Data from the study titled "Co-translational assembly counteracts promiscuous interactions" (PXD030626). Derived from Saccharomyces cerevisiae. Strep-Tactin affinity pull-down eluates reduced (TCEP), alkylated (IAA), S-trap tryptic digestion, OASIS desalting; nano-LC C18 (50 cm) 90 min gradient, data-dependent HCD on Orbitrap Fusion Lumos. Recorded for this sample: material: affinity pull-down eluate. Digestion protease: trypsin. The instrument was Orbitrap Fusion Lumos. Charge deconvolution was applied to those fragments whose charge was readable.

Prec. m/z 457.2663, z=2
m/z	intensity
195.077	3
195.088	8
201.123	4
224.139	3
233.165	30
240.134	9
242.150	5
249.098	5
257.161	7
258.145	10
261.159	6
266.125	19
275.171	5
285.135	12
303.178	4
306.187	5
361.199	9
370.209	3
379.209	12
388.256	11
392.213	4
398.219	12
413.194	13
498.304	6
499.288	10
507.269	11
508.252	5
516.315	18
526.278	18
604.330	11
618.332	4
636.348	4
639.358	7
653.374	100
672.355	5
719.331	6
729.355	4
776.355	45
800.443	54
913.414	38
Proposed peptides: {"IFHQLQK": "very strong"}
Bond coverage: 5 of 6
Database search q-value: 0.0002
Organism: Saccharomyces cerevisiae
Identified fragments: 233.165: a2, 242.150: int QL, 257.161: y2-H2O, 258.145: y2-NH3, 261.159: b2, 266.125: int HQ, 275.171: y2, 285.135: int FH, 370.209: int QLQ, 379.209: int HQL, 388.256: y3, 392.213: y6-NH3++, 398.219: b3, 413.194: int FHQ, 498.304: y4-H2O, 499.288: y4-NH3, 507.269: int HQLQ, 516.315: y4, 526.278: b4, 636.348: y5-NH3, 639.358: b5, 653.374: y5, 800.443: y6